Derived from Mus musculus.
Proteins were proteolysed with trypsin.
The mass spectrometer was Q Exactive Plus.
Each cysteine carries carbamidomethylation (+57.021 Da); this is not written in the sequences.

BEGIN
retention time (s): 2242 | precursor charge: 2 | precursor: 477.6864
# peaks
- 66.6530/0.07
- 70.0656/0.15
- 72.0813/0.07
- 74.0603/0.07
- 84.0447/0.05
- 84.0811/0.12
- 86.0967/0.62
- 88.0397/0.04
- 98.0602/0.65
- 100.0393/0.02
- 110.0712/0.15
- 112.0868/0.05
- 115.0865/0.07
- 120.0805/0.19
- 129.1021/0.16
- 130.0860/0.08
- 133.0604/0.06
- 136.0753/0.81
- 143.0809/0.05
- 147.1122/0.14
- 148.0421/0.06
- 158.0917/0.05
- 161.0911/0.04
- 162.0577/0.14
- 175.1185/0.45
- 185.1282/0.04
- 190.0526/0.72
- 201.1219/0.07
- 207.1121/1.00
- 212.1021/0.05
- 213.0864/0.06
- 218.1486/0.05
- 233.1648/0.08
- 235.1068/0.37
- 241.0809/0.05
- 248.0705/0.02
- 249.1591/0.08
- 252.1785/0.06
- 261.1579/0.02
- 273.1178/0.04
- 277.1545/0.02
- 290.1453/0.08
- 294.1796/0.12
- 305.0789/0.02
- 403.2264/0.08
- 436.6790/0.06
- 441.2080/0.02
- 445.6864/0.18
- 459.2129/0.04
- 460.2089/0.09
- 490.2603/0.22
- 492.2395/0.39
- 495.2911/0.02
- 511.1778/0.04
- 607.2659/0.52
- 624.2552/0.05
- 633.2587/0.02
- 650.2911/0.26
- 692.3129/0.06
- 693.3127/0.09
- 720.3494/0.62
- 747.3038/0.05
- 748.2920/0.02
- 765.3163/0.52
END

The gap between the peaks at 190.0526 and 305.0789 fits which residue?
Measured gap 115.0263 versus residue mass 115.0269: a match to aspartate (D).

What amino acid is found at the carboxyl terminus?
R (arginine).

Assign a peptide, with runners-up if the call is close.
[Acetyl]-M[Oxidation]DCSLDR - high, 99%

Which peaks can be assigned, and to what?
y(1) at 175.1185 | y(2) at 290.1453 | y(3) at 403.2264 | y(4) at 490.2603 | y(5) at 650.2911 | y(6) at 765.3163 | b(1) at 190.0526 | b(2) at 305.0789 | y(1)-NH3 at 158.0917 | y(2)-NH3 at 273.1178 | y(5)-NH3 at 633.2587 | y(6)-H2O at 747.3038 | y(6)-NH3 at 748.2920 | b(2)-CH4SO at 241.0809 | a(1) at 162.0577 | precursor-CH4SO 2+ at 445.6864 | imm. L/I at 86.0967 | imm. D at 88.0397 | imm. R-NH3 at 112.0868

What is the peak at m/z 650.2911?
Peak at m/z 650.2911, assigned y(5): the last 5 residues (CSLDR), charge 1+.

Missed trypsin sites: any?
No site was missed.

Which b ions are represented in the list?
b1 and b2.